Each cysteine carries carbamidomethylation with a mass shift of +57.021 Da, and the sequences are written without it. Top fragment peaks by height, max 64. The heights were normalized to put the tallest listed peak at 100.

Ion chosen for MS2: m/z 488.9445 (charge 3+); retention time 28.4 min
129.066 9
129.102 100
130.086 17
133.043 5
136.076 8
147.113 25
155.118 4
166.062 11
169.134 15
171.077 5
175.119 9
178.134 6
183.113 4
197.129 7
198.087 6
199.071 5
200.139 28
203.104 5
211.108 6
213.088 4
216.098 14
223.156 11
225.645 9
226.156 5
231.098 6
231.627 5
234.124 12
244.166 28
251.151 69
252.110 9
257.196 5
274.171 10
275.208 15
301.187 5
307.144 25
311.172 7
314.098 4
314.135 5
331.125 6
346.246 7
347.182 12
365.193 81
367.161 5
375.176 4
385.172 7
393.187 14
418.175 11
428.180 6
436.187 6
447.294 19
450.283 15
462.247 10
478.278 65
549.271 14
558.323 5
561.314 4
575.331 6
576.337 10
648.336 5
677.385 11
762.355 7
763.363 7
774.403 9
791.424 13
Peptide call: LHNIPVNTETAKK
Est. probability: 0.99
Not ruled out: none
Mods: none; Elemental formula: C64H109N19O20; Calculated monoisotopic mass: 1463.8096 Da; Precursor error: +1.4 ppm; Intensity explained: 69%; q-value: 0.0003; Protein: Alpha-2-macroglobulin family protein (TDE_2137, Q73KT0); Organism: Treponema denticola; Order taken from the database: L1-H2
Peak annotations: 129.10 y1-H2O+; 130.09 y1-NH3+; 147.11 y1+; 169.13 PV-CO internal; 197.13 PV internal; 198.09 NT-H2O internal; 200.14 AK internal; 203.10 TE-CO internal; 213.09 TE-H2O internal; 216.10 NT internal; 223.16 a2+; 231.10 TE internal; 251.15 b2+; 252.11 HN internal; 257.20 y2-H2O+; 275.21 y2+; 301.19 TAK internal; 311.17 PVN internal; 346.25 y3+; 347.18 b3-H2O+; 365.19 b3+; 447.29 y4+; 450.28 a4+; 462.25 HNIP internal; 478.28 b4+; 558.32 y5-H2O+; 575.33 b5+; 576.34 y5+; 677.39 y6+; 774.40 y7-NH3+; 791.42 y7+

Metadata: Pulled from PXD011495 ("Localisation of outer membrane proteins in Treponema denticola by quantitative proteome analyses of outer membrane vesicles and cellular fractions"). Organism(s): Treponema denticola ATCC 35405. Sample conditions: strain: ATCC 35405. Proteins were digested with trypsin. Acquisition details: instrument Q Exactive, fragmentation HCD.